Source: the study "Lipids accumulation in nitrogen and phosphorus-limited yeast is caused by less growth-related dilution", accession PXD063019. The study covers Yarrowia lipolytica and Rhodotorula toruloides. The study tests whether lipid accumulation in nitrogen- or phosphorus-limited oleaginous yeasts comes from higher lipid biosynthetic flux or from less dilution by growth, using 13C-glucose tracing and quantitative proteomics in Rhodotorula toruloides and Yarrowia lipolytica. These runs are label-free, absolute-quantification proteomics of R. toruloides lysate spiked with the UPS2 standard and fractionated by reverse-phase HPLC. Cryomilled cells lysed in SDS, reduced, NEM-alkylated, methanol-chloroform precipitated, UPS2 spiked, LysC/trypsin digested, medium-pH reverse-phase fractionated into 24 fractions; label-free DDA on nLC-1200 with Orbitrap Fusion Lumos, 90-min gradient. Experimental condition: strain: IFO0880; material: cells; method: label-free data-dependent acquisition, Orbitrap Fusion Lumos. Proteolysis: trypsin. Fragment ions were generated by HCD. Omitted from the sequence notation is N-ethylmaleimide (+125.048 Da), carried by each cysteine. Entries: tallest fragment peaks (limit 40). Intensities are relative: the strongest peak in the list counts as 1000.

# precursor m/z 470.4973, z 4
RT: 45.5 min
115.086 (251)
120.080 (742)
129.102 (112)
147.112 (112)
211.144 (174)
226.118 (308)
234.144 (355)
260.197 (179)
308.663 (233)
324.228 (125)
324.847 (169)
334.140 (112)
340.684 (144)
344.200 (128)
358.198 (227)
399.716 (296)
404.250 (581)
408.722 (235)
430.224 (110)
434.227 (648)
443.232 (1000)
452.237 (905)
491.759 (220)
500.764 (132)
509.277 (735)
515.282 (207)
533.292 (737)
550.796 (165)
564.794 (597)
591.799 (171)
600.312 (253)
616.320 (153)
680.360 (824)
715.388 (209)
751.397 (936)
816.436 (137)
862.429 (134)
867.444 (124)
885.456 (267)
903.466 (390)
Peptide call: HIVHEVTSPQAFEGLSK
Match confidence: high, 99%
Calculated mass: 1877.9636 Da | Bonds covered: 11 of 16 | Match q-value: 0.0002 | Observed mass: 1877.960 Da | Stretches of unproven order: H1-E5, G14-L15
Explained peaks: 120.080 (immonium F); 129.102 (y1-H2O); 147.112 (y1); 226.118 (int. PQ); 234.144 (y2); 308.663 (b5^2); 334.140 (int. FEG); 340.684 (y6^2); 358.198 (b6^2); 399.716 (b7-H2O^2); 404.250 (y4); 408.722 (b7^2); 443.232 (b8-H2O^2); 452.237 (b8^2); 491.759 (b9-H2O^2); 500.764 (b9^2); 515.282 (y5-H2O); 533.292 (y5); 564.794 (b10^2); 591.799 (b11-NH3^2); 600.312 (b11^2); 616.320 (b5); 680.360 (y6); 715.388 (b6); 751.397 (y7); 816.436 (b7); 862.429 (y8-NH3); 885.456 (b8-H2O); 903.466 (b8)